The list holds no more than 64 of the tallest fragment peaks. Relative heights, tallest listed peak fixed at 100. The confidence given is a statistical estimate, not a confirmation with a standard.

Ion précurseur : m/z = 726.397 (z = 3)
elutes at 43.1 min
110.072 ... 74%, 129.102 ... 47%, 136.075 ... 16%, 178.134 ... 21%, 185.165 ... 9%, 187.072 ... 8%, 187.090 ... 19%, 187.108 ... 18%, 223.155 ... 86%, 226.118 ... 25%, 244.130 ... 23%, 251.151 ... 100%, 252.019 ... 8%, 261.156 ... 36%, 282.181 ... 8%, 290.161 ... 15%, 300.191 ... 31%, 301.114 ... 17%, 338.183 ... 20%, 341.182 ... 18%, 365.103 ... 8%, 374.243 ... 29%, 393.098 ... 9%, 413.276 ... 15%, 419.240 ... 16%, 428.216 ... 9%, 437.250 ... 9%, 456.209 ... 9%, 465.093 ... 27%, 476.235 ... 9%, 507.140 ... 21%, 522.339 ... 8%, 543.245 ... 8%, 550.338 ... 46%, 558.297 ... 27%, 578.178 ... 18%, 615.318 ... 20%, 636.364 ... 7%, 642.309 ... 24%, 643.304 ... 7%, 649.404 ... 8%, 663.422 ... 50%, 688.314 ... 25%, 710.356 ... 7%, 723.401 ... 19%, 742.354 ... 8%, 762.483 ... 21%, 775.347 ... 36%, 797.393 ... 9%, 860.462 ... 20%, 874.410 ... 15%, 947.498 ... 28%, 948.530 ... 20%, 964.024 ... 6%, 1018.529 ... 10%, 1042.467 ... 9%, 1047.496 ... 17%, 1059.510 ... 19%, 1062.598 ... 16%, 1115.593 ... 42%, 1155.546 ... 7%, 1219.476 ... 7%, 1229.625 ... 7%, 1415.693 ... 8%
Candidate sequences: {"HLSVILVGENPASHSYVLNK": "99%"}
Protein match: Bifunctional methylenetetrahydrofolate dehydrogenase/cyclohydrolase, mitochondrial (MTHFD2, P13995)
Position in protein: 69-88
Taxon: Homo sapiens
Measured neutral mass: 2176.169 Da
Order not fixed by the main ion series: H1-L2, G8-E9, Y16-V17, N19-K20
Peak identities:
261.156 y2
374.243 y3
636.364 y5
723.401 y6
860.462 y7
947.498 y8
1018.529 y9
1115.593 y10
558.297 y10++
1229.625 y11
615.318 y11++
1415.693 y13
964.024 y18++
251.151 b2
338.183 b3
437.250 b4
550.338 b5
663.422 b6
762.483 b7
1062.598 b10
129.102 y1-H2O
244.130 y2-NH3
419.240 b4-H2O
223.155 a2
522.339 a5
187.072 int(GE)
187.108 int(SV)
282.181 int(LSV-H2O)
300.191 int(LSV)
301.114 int(GEN)
413.276 int(LSVI)
110.072 immonium H
136.075 immonium Y

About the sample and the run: The sample analysed here came from Homo sapiens. The technique used to fragment the peptides was HCD.